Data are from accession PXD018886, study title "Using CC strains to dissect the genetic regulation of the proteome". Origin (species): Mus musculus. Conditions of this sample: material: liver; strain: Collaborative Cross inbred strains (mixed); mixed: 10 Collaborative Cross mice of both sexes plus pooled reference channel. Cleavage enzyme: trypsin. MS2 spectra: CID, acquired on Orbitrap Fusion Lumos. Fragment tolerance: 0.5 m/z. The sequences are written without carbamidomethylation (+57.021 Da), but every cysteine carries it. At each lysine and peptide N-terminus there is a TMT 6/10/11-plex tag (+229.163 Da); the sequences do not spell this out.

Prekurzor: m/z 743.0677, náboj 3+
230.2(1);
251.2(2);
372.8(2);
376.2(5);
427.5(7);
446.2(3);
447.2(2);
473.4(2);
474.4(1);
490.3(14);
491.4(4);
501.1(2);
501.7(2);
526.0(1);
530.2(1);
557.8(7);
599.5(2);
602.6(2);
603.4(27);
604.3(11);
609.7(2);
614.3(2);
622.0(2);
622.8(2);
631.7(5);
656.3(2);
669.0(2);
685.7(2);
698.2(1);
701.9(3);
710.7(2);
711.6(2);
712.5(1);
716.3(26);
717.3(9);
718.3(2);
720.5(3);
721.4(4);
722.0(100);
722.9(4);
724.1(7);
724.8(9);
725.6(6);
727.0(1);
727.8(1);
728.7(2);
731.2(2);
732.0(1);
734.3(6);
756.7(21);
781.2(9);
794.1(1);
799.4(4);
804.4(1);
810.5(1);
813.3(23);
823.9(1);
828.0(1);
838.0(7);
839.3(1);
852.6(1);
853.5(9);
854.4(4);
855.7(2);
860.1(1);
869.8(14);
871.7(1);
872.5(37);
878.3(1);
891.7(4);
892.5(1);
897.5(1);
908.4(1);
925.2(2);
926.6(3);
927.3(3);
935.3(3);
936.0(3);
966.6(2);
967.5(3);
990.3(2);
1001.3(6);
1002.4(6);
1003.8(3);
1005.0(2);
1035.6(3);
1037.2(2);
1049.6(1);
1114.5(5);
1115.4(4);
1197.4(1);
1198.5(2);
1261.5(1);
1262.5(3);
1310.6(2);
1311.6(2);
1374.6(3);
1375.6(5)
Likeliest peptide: TDYDNYIM(+15.99)IHLINK - 0.99
Chemical formula: C95[13C]8H161N21[15N]2O29S
Intensity explained: 38%
Backbone bonds with an ion: 9 of 13
Marked peaks:
376.2: y1
427.5: y5^2
446.2: b2
490.3: y2
491.4: y2 iso1
603.4: y3
604.3: y3 iso1
716.3: y4
717.3: y4 iso1
756.7: b10^2
813.3: b11^2
853.5: y5
854.4: y5 iso1
869.8: b12^2
891.7: y12^2
926.6: b13^2
966.6: y6
1001.3: b6
1114.5: b7
1115.4: b7 iso1
1374.6: b9